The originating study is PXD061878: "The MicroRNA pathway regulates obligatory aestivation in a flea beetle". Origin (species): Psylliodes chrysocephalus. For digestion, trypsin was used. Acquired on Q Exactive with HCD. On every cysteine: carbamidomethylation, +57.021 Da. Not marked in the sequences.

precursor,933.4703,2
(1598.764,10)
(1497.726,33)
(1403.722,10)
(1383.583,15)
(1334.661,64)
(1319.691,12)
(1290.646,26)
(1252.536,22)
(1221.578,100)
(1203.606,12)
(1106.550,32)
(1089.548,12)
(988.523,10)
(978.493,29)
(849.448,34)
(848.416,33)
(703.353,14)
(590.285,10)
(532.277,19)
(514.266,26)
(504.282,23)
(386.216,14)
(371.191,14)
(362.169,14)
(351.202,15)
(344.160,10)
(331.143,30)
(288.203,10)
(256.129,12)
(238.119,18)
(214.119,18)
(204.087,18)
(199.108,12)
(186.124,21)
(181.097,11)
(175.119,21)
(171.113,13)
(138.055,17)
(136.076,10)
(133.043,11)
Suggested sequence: LGPTYIDQESMTEILR
Estimated probability: 0.99
Mods: none
Formula: C81H132N20O28S
Calculated monoisotopic mass: 1864.9241 Da
Intensity explained: 67%
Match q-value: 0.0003
From protein: Uncharacterized protein (PSYICH_LOCUS3710, A0A9P0CPN2)
Species: Psylliodes chrysocephalus
Residues the ladder does not order: L1-G2, S10-I14
Assignments:
mz,ion
136.076,immonium Y
171.113,b2
175.119,y1
181.097,int(PT-H2O)
199.108,int(PT)
238.119,int(GPT-H2O)
256.129,int(GPT)
288.203,y2
344.160,int(PTY-H2O)
351.202,b4-H2O
362.169,int(PTY)
504.282,a5
514.266,b5-H2O
532.277,b5
590.285,int(PTYID)
848.416,y14++
849.448,y7
978.493,y8
1106.550,y9
1221.578,y10
1334.661,y11
1497.726,y12
1598.764,y13